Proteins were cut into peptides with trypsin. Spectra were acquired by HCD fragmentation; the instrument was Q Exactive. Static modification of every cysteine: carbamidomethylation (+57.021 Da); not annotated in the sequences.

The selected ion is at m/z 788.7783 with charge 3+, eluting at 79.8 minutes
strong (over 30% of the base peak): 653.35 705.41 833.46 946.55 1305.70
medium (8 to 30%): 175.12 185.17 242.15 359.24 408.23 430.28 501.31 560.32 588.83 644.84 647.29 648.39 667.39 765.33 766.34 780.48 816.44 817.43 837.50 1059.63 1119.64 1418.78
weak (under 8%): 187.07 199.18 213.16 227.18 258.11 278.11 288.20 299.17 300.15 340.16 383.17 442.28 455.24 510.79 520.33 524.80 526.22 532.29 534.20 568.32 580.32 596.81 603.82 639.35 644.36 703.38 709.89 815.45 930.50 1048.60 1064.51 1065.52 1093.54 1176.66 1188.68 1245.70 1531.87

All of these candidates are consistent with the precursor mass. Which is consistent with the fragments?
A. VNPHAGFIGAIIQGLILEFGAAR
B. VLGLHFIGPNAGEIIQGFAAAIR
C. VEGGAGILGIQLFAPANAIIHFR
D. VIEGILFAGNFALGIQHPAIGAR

B, i.e. VLGLHFIGPNAGEIIQGFAAAIR. Matched b and y ions stand at 1 for A, 28 for B, 1 for C and 2 for D.

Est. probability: 99%
Peak labels:
| m/z | ion |
|---|---|
| 175.12 | y1 |
| 185.17 | a2 |
| 187.07 | GE internal |
| 199.18 | II-CO internal |
| 213.16 | b2 |
| 227.18 | II internal |
| 242.15 | IQ internal |
| 258.11 | AGE internal |
| 288.20 | y2 |
| 299.17 | IQG internal |
| 300.15 | GEI internal |
| 340.16 | GPNA internal |
| 359.24 | y3 |
| 430.28 | y4 |
| 455.24 | GLHF internal |
| 501.31 | y5 |
| 520.33 | b5 |
| 524.80 | b10++ |
| 560.32 | b11++ |
| 580.32 | b12-NH3++ |
| 588.83 | b12++ |
| 644.84 | b13-NH3++ |
| 648.39 | y6 |
| 653.35 | b13++ |
| 667.39 | b6 |
| 705.41 | y7 |
| 709.89 | b14++ |
| 780.48 | b7 |
| 816.44 | y8-NH3 |
| 833.46 | y8 |
| 837.50 | b8 |
| 946.55 | y9 |
| 1048.60 | b10 |
| 1059.63 | y10 |
| 1119.64 | b11 |
| 1176.66 | b12 |
| 1188.68 | y11 |
| 1245.70 | y12 |
| 1305.70 | b13 |
| 1418.78 | b14 |
| 1531.87 | b15 |